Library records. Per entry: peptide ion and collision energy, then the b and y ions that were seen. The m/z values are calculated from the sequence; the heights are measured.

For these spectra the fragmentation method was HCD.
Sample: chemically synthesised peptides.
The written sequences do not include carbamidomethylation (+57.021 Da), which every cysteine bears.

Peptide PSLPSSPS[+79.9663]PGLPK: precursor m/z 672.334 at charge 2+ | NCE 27
147.113 70 y1
185.092 330 b2
244.166 410 y2
298.176 370 b3
395.229 30 b4
511.324 310 y5
523.750 260 y10++
569.293 80 b6
580.292 210 y11++
775.375 140 y7
862.407 70 y8
1046.492 999 y10
1100.502 90 b11
1159.576 40 y11
1246.608 80 y12

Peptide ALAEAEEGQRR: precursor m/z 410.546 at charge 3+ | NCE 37
175.119 509 y1
185.128 380 b2
256.166 20 b3
258.654 310 y4++
323.175 280 y5++
331.220 20 y2
387.696 90 y6++
423.215 589 y7++
487.736 330 y8++
516.300 70 y4
523.255 999 y9++
579.797 70 y10++
645.343 40 y5
774.385 30 y6
845.422 50 y7

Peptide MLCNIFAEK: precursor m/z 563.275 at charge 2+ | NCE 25
147.113 70 y1
245.132 280 b2
276.155 40 y2
347.193 80 y3
405.162 70 b3
441.213 170 y7++
494.261 130 y4
497.755 170 y8++
519.205 40 b4
607.345 60 y5
632.289 40 b5
721.388 200 y6
881.419 999 y7
994.503 210 y8

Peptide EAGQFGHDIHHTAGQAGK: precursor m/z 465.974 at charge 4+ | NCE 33
147.113 337 y1
201.087 35 b2
204.134 476 y2
275.171 476 y3
316.672 23 y7++
385.201 801 y8++
424.546 209 y12+++
443.553 418 y13+++
453.731 232 y9++
460.251 430 y5
478.217 70 b9++
492.576 418 y14+++
510.273 174 y10++
531.289 674 y6
554.269 244 y16+++
567.786 395 y11++
577.948 23 y17+++
632.336 999 y7
636.316 325 y12++
664.826 534 y13++
738.361 488 y14++
769.395 418 y8
906.454 128 y9
1019.538 70 y10
1134.565 35 y11

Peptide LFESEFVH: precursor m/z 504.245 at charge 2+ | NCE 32
156.077 999 y1
255.145 400 y2
261.160 330 b2
402.214 190 y3
531.256 70 y4
618.288 410 y5
747.331 649 y6
894.399 300 y7

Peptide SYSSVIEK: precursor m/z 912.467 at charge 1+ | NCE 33
147.113 390 y1
251.103 709 b2
276.155 509 y2
338.135 360 b3
389.239 999 y3
425.167 410 b4
524.235 350 b5
575.340 280 y5
637.319 150 b6
662.372 320 y6

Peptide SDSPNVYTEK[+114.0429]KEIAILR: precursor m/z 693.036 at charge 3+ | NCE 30
175.119 130 y1
203.066 519 b2
288.203 70 y2
290.098 130 b3
401.287 70 y3
421.777 40 y7++
472.324 220 y4
501.194 30 b5
542.846 250 y8++
585.408 180 y5
600.262 40 b6
607.367 110 y9++
657.891 380 y10++
714.451 280 y6
739.422 999 y11++
788.956 440 y12++
842.546 180 y7
845.978 430 y13++
894.504 639 y14++
938.020 250 y15++
995.534 30 y16++
1084.684 70 y8
1213.726 30 y9
1314.774 60 y10
1477.837 50 y11

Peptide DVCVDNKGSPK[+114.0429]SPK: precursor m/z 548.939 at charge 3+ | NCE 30
147.113 10 y1
215.103 150 b2
244.166 90 y2
331.198 70 y3
335.698 70 y5++
375.133 110 b3
471.772 30 y8++
528.793 120 y9++
573.336 10 y4
586.307 230 y10++
635.841 290 y11++
670.388 160 y5
715.856 999 y12++
757.420 40 y6
814.442 160 y7
942.537 20 y8
1056.580 20 y9
1171.607 20 y10

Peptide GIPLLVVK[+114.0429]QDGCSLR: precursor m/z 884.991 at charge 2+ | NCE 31
171.113 20 b2
175.119 60 y1
268.166 110 b3
375.235 40 y3
381.250 120 b4
494.334 140 b5
539.259 50 y8++
588.793 50 y9++
592.287 180 y5
593.402 110 b6
638.327 40 y10++
692.471 40 b7
694.869 110 y11++
707.314 150 y6
799.938 999 y13++
835.373 300 y7
856.480 20 y14++
934.608 40 b8
1077.511 470 y8
1176.579 529 y9
1275.647 460 y10
1388.731 160 y11
1501.816 30 y12
1598.868 40 y13

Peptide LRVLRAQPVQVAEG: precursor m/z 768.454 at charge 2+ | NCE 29
205.082 70 y2
270.192 120 b2
276.119 60 y3
369.261 30 b3
375.187 50 y4
419.275 50 b7++
482.345 30 b4
503.246 20 y5
517.335 170 b9++
581.364 430 b10++
630.899 260 b11++
638.446 60 b5
666.417 340 b12++
699.367 110 y7
709.483 40 b6
711.912 40 y13++
730.938 999 b13++
837.542 70 b7
1167.648 40 y11
1266.716 120 y12

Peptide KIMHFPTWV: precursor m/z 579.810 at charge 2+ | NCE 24
118.086 70 y1
242.186 40 b2
304.166 400 y2
373.227 70 b3
377.707 20 b6++
405.213 40 y3
428.231 110 b7++
502.266 440 y4
510.286 270 b4
521.271 999 b8++
649.334 230 y5
657.354 470 b5
754.407 50 b6
786.393 110 y6
855.455 519 b7
917.434 110 y7
1030.518 90 y8
1041.534 150 b8

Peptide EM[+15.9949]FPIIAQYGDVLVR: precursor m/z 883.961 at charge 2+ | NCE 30
175.119 110 y1
274.187 40 y2
277.085 509 b2
387.271 70 y3
424.154 250 b3
486.340 140 y4
521.206 10 b4
601.367 20 y5
634.291 50 b5
658.388 210 y6
672.388 250 y12++
745.922 180 y13++
747.375 70 b6
818.412 10 b7
821.452 270 y7
949.510 360 y8
1020.547 999 y9
1133.631 549 y10
1246.715 110 y11
1343.768 679 y12
1490.837 120 y13

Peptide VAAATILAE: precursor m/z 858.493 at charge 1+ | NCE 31
148.060 79 y1
171.113 237 b2
219.098 263 y2
242.150 500 b3
313.187 473 b4
332.182 210 y3
414.235 894 b5
445.266 105 y4
527.319 999 b6
546.313 53 y5
640.403 315 b7
711.440 53 b8